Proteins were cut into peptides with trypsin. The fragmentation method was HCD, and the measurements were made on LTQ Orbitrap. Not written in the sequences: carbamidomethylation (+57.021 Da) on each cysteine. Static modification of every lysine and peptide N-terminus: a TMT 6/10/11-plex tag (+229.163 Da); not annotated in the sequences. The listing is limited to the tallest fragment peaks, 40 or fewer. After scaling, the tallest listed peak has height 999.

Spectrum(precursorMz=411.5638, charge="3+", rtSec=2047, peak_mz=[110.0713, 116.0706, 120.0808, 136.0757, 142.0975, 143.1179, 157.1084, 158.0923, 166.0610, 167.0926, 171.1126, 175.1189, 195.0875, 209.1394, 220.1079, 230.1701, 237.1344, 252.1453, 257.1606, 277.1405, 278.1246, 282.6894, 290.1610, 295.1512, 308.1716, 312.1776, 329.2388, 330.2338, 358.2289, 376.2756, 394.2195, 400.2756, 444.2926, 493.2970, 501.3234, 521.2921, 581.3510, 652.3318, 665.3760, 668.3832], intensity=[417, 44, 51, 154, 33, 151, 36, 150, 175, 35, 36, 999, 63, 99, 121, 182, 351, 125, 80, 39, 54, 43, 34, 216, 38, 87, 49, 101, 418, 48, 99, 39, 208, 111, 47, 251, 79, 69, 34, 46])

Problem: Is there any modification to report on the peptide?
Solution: No, there is none to report.

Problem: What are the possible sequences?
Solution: QYMHGIVR - confident

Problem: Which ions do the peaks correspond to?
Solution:
ion	m/z
y1	175.1189
b1	358.2289
Imm-H	110.0713
b2	521.2921
y4	444.2926
whole tag	230.1701
Imm-Y	136.0757
int. GI-CO	143.1179
y1-NH3	158.0923
a2	493.2970
a1	330.2338
y2-NH3	257.1606
y5	581.3510
b3	652.3318
int. HG	195.0875
int. HGI	308.1716
y1-H2O	157.1084
int. GI	171.1126
int. HG-CO	167.0926

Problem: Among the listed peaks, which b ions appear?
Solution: b1, b2 and b3.